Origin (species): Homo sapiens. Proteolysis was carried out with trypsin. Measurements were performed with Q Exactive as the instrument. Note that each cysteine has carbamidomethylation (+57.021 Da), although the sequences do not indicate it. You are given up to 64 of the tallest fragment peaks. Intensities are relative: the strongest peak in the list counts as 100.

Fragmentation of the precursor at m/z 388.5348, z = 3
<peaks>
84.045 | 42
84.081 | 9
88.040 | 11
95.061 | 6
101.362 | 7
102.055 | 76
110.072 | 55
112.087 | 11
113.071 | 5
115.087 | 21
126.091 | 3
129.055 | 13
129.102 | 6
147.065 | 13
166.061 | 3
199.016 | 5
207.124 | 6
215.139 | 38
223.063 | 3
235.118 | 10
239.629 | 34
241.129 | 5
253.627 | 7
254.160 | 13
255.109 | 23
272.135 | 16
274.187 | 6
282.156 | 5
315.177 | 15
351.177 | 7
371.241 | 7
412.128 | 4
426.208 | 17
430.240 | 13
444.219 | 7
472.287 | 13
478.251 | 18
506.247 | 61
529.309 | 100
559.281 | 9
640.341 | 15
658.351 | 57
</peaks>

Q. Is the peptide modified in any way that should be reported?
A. The answer is no.

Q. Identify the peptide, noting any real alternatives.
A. DRPHEGTRPV
Reliability: almost certain, 99%

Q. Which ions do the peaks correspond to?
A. 529.309 [y5] | 102.055 [E immonium] | 506.247 [b4] | 658.351 [y6] | 110.072 [H immonium] | 84.045 [E-H2O immonium] | 215.139 [y2] | 255.109 [b2-NH3] | 478.251 [a4] | 272.135 [b2] | 640.341 [y6-H2O] | 315.177 [internal-GTR] | 472.287 [y4] | 254.160 [internal-RP] | 112.087 [R-NH3 immonium] | 88.040 [a1] | 235.118 [internal-PH] | 371.241 [y3] | 253.627 [b4++] | 444.219 [internal-EGTR] | 351.177 [b3-H2O] | 207.124 [internal-PH-CO]

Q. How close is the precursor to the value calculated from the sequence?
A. Taking 388.5354 as the calculated m/z, the error equals -1.5 ppm.